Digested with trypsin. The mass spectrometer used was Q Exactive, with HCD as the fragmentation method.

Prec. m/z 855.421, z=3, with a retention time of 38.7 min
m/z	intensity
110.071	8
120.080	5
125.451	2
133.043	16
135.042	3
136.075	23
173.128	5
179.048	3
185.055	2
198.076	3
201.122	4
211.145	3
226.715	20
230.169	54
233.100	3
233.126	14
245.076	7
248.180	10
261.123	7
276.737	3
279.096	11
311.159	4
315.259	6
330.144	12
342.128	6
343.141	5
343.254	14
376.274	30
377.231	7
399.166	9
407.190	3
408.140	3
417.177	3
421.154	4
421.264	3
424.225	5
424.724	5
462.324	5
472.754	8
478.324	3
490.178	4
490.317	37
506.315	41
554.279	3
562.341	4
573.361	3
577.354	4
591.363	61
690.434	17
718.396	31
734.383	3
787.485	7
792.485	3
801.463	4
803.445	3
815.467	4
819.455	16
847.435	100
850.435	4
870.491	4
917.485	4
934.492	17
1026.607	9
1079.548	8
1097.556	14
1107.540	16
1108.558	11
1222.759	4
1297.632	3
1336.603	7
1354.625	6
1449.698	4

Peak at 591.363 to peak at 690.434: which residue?
They sit 99.071 apart, and that matches valine (V) (residue mass 99.068).

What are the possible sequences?
[TMT6plex]-LYPDEPYC[Carbamidomethyl]SIYDEVTNK[TMT6plex]
Chance of being right: 99%
Alternative assignments: none

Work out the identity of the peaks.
{"133.043": "imm C(cam)", "136.075": "imm Y", "173.128": "SI-CO internal", "201.122": "SI internal", "230.169": "intact tag", "233.126": "YP-CO internal", "245.076": "DE internal", "261.123": "YP internal", "279.096": "YD internal", "315.259": "a1", "342.128": "PDE internal", "343.254": "b1", "376.274": "y1", "408.140": "YDE internal", "421.154": "PYC[Carbamidomethyl] internal", "478.324": "a2", "490.317": "y2", "506.315": "b2", "573.361": "y3-H2O", "591.363": "y3", "690.434": "y4", "718.396": "b4", "801.463": "y5-H2O", "819.455": "y5", "847.435": "b5", "850.435": "y12-H2O++", "917.485": "y6-NH3", "934.492": "y6", "1079.548": "y7-H2O", "1097.556": "y7", "1107.540": "b7", "1108.558": "b7 isotope", "1336.603": "b9-H2O", "1354.625": "b9", "1449.698": "b10-H2O"}

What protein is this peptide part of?
DNA-directed RNA polymerase I subunit 2 (NRPA2, F4I366), residues 837 to 853 (other genes whose proteins hold it: 1).

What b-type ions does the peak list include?
b1, b2, b4, b5, b7 and b9.

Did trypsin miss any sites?
No missed cleavages.

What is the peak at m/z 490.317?
The peak at m/z 490.317 belongs to y2, i.e. the last 2 residues (NK), charge 1+.